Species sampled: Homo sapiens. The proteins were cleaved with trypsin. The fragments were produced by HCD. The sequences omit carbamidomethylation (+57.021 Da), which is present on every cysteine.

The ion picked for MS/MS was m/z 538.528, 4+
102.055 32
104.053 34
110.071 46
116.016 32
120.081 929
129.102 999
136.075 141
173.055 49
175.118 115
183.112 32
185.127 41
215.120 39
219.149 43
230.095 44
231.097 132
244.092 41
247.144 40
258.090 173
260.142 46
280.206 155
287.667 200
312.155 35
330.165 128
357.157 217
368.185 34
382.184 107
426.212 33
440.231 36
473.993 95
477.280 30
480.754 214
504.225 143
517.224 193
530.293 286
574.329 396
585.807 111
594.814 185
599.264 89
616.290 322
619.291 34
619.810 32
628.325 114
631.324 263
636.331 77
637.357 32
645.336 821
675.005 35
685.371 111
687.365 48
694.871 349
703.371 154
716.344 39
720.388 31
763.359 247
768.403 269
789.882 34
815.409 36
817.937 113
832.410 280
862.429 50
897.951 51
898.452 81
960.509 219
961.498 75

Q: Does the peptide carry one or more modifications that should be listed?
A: No modifications to list.

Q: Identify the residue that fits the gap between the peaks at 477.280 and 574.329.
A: A residue mass of 97.053, that of proline (P), matches the observed gap of 97.049.

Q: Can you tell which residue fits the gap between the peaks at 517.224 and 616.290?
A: The gap amounts to 99.066; the matching residue is valine (V) at residue mass 99.068.

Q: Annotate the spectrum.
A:
102.055 imm E
104.053 imm M
120.081 imm F
175.118 y1
219.149 int. VF-CO
230.095 int. PC-CO
231.097 int. TE
247.144 int. VF
258.090 int. PC
260.142 b2
287.667 y5++
312.155 int. VTE-H2O
330.165 int. VTE
357.157 int. PCV
382.184 b6++
477.280 y4
480.754 y8++
504.225 int. PCVF
517.224 b4
530.293 y9++
574.329 y5
585.807 y10-H2O++
594.814 y10++
599.264 b5-NH3
616.290 b5
631.324 y16+++
636.331 y11-H2O++
645.336 y11++
675.005 y17+++
694.871 y12++
703.371 y6
716.344 b12-NH3++
763.359 b6
768.403 y13++
817.937 y14++
832.410 y7
862.429 b7
897.951 y15++
898.452 y15++ isotope
960.509 y8

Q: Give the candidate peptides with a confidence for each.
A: {"KMPCVFVTEVKEEPSSKR": "very strong, 99%"}

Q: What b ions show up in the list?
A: b2, b4, b5, b6 and b7.